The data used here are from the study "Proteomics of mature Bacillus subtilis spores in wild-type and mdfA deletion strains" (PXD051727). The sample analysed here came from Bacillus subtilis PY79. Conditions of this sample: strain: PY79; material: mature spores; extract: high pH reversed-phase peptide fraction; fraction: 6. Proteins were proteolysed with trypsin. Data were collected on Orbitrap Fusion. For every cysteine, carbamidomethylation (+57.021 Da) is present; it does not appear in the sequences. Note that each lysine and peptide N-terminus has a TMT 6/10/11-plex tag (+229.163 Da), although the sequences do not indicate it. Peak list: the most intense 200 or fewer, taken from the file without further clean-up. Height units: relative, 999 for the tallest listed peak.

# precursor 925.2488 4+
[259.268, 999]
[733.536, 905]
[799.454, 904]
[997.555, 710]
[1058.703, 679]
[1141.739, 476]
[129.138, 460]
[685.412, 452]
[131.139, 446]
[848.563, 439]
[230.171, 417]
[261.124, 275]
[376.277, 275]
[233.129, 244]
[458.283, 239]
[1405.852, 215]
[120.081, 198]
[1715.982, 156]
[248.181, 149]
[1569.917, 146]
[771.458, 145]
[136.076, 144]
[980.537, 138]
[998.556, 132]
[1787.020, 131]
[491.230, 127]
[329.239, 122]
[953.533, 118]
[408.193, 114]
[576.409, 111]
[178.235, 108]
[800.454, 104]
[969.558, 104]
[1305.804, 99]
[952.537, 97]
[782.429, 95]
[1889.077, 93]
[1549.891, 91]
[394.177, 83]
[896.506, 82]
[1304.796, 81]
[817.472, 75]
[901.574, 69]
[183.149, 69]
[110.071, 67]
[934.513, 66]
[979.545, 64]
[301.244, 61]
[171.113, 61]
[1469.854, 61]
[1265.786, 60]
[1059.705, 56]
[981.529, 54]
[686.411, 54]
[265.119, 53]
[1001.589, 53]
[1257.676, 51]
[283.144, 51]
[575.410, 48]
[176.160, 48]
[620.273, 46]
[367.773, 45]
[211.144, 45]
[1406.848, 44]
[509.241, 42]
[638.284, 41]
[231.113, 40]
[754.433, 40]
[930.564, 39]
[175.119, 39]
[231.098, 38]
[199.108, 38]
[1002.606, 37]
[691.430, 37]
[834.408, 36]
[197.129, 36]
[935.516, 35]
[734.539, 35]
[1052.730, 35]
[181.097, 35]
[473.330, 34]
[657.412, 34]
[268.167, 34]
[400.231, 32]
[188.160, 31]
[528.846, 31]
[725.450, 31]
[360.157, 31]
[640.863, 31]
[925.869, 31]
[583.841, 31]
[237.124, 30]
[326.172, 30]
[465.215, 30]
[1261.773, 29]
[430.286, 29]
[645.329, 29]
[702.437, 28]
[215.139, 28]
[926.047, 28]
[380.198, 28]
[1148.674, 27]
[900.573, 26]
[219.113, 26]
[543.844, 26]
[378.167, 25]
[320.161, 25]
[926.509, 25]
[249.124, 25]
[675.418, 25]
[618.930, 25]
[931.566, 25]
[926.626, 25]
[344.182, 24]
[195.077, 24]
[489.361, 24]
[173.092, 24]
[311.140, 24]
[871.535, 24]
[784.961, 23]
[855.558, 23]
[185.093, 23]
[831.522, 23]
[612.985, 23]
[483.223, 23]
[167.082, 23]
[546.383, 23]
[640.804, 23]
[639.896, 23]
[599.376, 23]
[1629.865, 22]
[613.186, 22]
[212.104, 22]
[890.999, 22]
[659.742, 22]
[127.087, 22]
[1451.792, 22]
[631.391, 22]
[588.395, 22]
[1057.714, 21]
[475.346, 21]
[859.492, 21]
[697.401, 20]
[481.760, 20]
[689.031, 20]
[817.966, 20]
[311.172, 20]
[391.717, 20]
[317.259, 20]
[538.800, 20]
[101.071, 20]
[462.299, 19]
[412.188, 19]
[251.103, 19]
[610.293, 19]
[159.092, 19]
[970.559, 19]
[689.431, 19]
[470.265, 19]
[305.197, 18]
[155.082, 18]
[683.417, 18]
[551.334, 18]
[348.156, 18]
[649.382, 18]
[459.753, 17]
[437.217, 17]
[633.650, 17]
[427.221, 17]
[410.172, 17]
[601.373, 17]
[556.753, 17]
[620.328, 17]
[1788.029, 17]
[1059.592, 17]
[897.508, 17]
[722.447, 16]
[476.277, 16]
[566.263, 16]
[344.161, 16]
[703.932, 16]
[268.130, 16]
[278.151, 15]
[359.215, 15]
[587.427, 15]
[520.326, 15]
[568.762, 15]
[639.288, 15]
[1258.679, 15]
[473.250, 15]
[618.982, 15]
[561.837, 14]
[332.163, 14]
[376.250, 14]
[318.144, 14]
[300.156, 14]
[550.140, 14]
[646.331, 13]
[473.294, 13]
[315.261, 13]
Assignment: VELNNPTPYFTELTAFYTYM(+15.99)PINKK [very likely, 90%]
Mods: oxidation on M20 | Chemical formula: C165[13C]12H268N33[15N]3O47S | Matched intensity: 45% | Bond coverage: 10 of 24 | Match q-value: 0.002 | From protein: Oligopeptide ABC transporter periplasmic oligopeptide-binding protein OppA (oppA, A0A165B611) | Position in protein: 172-196 | Species: Bacillus subtilis | Residues whose order the peaks leave open: L3-N4, P8-Y9, F10-M20, P21-N23
Interpreted peaks: 120.081 [immonium F], 129.138 [tag reporter], 131.139 [tag reporter], 136.076 [immonium Y], 230.171 [whole tag], 301.244 [a1], 320.161 [int(TAF)], 326.172 [int(TEL-H2O)], 329.239 [b1], 344.182 [int(TEL)], 360.157 [int(FTE-H2O)], 376.277 [y1], 378.167 [int(FTE)], 394.177 [int(YFT-H2O)], 408.193 [int(PYF)], 412.188 [int(YFT)], 430.286 [a2], 458.283 [b2], 483.223 [int(TAFY)], 509.241 [int(TPYF)], 638.284 [int(PYFTE)], 639.288 [int(PYFTE) iso1], 657.412 [a4], 685.412 [b4], 686.411 [b4 iso1], 733.536 [y2], 734.539 [y2 iso1], 771.458 [a5], 782.429 [b5-NH3], 799.454 [b5], 800.454 [b5 iso1], 896.506 [b6], 897.508 [b6 iso1], 969.558 [a7], 970.559 [a7 iso1], 979.545 [b7-H2O], 980.537 [b7-NH3], 997.555 [b7], 998.556 [b7 iso1], 1057.714 [y5], 1257.676 [b9], 1258.679 [b9 iso1]